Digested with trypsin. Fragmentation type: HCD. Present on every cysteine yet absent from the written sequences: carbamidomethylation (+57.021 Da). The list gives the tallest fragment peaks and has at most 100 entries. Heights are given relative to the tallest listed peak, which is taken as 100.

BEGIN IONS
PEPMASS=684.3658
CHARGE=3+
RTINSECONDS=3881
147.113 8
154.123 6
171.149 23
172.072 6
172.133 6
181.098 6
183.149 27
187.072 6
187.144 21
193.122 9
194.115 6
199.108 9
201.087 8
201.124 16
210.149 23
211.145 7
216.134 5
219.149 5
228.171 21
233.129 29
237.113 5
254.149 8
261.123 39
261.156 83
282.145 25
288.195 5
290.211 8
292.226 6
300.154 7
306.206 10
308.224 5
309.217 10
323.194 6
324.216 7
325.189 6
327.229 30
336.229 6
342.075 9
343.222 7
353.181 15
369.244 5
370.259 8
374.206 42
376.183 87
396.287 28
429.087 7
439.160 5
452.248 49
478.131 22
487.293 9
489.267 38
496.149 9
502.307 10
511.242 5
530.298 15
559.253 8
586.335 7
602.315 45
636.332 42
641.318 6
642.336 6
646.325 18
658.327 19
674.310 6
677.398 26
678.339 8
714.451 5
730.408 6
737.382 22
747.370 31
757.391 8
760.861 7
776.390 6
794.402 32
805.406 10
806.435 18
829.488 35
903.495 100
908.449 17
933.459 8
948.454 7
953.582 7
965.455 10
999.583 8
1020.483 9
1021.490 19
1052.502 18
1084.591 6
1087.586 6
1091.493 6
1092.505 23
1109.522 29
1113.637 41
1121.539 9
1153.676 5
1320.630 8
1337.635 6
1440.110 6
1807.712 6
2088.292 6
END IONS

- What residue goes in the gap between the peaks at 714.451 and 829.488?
  The residue mass of aspartate (D) is 115.027, which matches the gap of 115.037.

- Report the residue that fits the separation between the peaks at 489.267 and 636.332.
  Gap: 147.065 | Match: phenylalanine (F) | Residue mass: 147.068

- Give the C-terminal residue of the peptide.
  That is lysine (K).

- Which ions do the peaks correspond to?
  147.113 y1 +K
261.156 y2 +N
376.183 y3 +N(deam)
489.267 y4 +L
636.332 y5 +F
737.382 y6 +T
794.402 y7 +G
908.449 y8 +N
1052.502 y10 +SG
1109.522 y11 +G
1337.635 y13 +DL
228.171 b2 +VK
714.451 b6
829.488 b7 +D
999.583 b9 +LG
776.390 y7-H2O
1092.505 y11-NH3
211.145 b2-NH3
374.206 PYI internal
487.293 PYII internal
602.315 PYIID internal

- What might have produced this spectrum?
  VKPYIIDLGSGNGTFLN(deam)NK
Probability correct: 0.95

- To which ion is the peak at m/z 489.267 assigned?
  mz=489.267; ion=y4; description=the last 4 residues (LNNK), charge 1+

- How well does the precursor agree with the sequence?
  The calculated m/z equals 684.3651; accordingly, the error equals +1.0 ppm.

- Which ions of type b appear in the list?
  b2, b6, b7 and b9.

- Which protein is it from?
  Smad nuclear-interacting protein 1 (SNIP1, Q8TAD8), residues 324 to 342.